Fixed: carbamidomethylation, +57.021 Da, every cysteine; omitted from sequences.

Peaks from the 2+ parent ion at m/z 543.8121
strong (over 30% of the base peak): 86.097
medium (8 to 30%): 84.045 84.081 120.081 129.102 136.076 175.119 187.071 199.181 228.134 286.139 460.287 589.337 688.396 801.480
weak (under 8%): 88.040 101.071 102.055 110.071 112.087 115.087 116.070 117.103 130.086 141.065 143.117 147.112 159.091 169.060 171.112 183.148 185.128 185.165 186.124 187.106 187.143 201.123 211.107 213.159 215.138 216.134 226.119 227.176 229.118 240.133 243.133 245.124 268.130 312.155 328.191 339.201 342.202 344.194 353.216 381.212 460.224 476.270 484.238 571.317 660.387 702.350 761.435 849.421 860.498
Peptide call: EGVIVEVVSR
Reliability: 99%
Modifications: none; Error: +1.4 ppm; Cleavages seen: 5 of 9; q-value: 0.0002; Precursor neutral mass: 1085.610 Da; Stretches of unproven order: E1-G2, V5-E6, V7-S9
Ion assignments: 84.045 is E-18 immonium, 86.097 is L/I immonium, 102.055 is a1, 112.087 is R-17 immonium, 169.060 is b2-18, 175.119 is y1, 185.165 is int(VI-28), 187.071 is b2, 187.106 is int(VS), 201.123 is int(VE-28), 211.107 is int(VE-18), 213.159 is int(VI), 229.118 is int(VE), 245.124 is y2-17, 268.130 is b3-18, 286.139 is b3, 342.202 is int(IVE), 344.194 is y3-17, 381.212 is b4-18, 460.287 is y4, 571.317 is y5-18, 688.396 is y6, 801.480 is y7

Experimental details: Peptides were produced with trypsin as the protease. Instrument: Q Exactive (fragmentation by HCD).